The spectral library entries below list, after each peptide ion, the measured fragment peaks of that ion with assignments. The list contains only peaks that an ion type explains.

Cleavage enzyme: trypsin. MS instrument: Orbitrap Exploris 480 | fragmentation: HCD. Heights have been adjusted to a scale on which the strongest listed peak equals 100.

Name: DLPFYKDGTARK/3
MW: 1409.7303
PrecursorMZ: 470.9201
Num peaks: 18
120.082 7 imm F
129.103 35 y1-18
136.077 19 imm Y
147.114 6 y1
201.125 100 a2
217.134 26 internal PF-28
229.120 12 b2
245.130 17 internal PF
266.666 4 y5^2
292.166 6 internal YK
388.222 5 y7^2
394.883 69 y10^3
532.320 18 y5
543.293 46 y9^2
591.820 64 y10^2
647.350 23 y6
775.446 23 y7
938.509 16 y8
Certainty: confident, 99%

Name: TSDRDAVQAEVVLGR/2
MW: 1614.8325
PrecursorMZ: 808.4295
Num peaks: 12
175.120 30 y1
345.223 15 y3
460.217 17 b4
543.368 24 y5
575.244 34 b5
656.874 100 y12^2
799.417 87 precursor-18^2
871.510 33 y8
970.580 29 y9
1041.610 47 y10
1156.650 30 y11
1172.568 27 b11
Certainty: confident, 99%

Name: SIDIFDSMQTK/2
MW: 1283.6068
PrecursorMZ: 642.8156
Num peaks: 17
104.054 6 imm M
120.081 43 imm F
129.103 33 y1-18
130.087 5 y1-17
147.114 6 y1
173.129 100 a2
183.113 6 b2-18
201.125 53 b2
229.120 6 internal ID
248.162 5 y2
316.152 44 b3
507.264 5 y4
594.297 15 y5
709.325 14 y6
856.392 41 y7
969.478 11 y8
1084.509 48 y9
Certainty: confident, 99%

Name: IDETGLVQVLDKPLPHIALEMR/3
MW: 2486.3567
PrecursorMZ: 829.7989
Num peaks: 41
101.071 12 imm Q
110.072 31 imm H
175.121 19 y1
200.141 10 internal VQ-28
201.125 33 a2
228.136 22 internal VQ
229.119 60 b2
244.130 11 internal DK
245.078 17 internal DE
272.161 16 internal TGL
306.162 40 y2
346.128 15 internal DET
358.161 23 b3
483.765 25 y8^2
484.267 27 y8^2 13C
488.236 18 a5
516.235 32 b5
588.838 18 y10^2
611.305 17 b6-18
619.324 37 y5
629.316 19 b6
652.884 98 y11^2
710.394 25 y12^2
728.395 15 b7
732.410 31 y6
766.942 48 y13^2
816.479 44 y14^2
824.126 20 precursor-17^3
869.479 12 y7
871.493 23 y15-18^2
871.987 44 y15-17^2
880.503 64 y15^2
930.038 75 y16^2
955.505 21 b9
966.523 62 y8
1015.083 59 y18^2
1065.611 33 y19^2
1130.135 26 y20^2
1176.667 100 y10
1187.640 39 y21^2
1304.730 23 y11
Certainty: confident, 99%